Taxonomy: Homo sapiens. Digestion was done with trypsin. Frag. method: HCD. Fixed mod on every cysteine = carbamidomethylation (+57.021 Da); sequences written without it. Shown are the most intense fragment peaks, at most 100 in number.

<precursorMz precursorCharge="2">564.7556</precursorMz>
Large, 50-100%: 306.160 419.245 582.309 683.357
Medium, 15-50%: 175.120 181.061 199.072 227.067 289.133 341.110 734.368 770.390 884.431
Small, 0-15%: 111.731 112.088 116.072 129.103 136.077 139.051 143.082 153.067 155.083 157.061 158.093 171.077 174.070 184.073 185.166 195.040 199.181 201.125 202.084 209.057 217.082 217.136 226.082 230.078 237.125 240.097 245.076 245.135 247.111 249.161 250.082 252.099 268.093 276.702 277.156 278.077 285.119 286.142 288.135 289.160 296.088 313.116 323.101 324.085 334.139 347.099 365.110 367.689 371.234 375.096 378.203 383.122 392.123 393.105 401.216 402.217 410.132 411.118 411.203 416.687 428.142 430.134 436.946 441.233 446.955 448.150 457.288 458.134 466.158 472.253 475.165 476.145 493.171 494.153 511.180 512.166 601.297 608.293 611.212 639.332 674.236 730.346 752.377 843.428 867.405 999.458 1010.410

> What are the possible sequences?
EDNSTYIMR 0.99

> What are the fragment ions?
y4 at 582.309, y3 at 419.245, y2 at 306.160, y5 at 683.357, y1 at 175.120, b3-H2O at 341.110, b2-H2O at 227.067, y6 at 770.390, y2-NH3 at 289.133, y7 at 884.431, immonium Y at 136.077, y1-NH3 at 158.093, b4-H2O at 428.142, b2 at 245.076, int NS at 202.084, y3-NH3 at 402.217, y6-H2O at 752.377, int YI-CO at 249.161, a2 at 217.082, y8 at 999.458, y7-NH3 at 867.405, int DN at 230.078, int YI at 277.156, int IM at 245.135, int TYI at 378.203, int IM-CO at 217.136, int NS-H2O at 184.073, immonium R-NH3 at 112.088

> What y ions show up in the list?
y1, y2, y3, y4, y5, y6, y7 and y8.

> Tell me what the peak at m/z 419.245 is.
m/z 419.245 corresponds to y3, i.e. the last 3 residues (IMR), charge 1+.